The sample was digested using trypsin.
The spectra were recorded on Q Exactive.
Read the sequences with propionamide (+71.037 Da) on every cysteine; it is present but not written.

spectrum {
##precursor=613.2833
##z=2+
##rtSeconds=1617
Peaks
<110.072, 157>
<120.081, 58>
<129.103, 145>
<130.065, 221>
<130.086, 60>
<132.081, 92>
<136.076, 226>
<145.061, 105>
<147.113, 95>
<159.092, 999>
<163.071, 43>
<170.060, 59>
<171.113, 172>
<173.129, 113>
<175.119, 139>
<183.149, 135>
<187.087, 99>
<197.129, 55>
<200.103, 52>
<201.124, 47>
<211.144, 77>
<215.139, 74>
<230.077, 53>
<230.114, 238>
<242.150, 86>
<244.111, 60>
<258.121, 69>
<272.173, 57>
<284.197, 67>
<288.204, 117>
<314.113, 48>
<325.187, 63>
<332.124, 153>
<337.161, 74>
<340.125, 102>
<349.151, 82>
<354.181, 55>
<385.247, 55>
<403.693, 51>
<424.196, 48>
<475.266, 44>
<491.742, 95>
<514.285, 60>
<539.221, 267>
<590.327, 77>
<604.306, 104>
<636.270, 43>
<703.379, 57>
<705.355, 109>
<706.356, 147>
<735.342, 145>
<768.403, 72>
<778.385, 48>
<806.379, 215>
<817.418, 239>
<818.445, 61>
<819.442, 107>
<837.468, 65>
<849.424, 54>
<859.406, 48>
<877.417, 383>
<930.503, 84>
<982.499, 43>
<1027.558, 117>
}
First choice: AQHSDPVAAWGS 99%
PTMs: none; Formula: C53H76N16O18; Calculated monoisotopic mass: 1224.5523 Da; Error: -0.2 ppm; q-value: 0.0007; Neutral mass: 1224.552 Da
Fragment ions: y2 (163.071) | y3 (349.151) | b2 (200.103) | b3 (337.161) | b4 (424.196) | b5 (539.221) | b6 (636.270) | b7 (735.342) | b8 (806.379) | b8^2 (403.693) | b9 (877.417) | y2-H2O (145.061) | b9-H2O (859.406) | a8 (778.385) | a9 (849.424) | internal VAA (242.150) | internal HSD (340.125) | imm H (110.072) | imm W (159.092)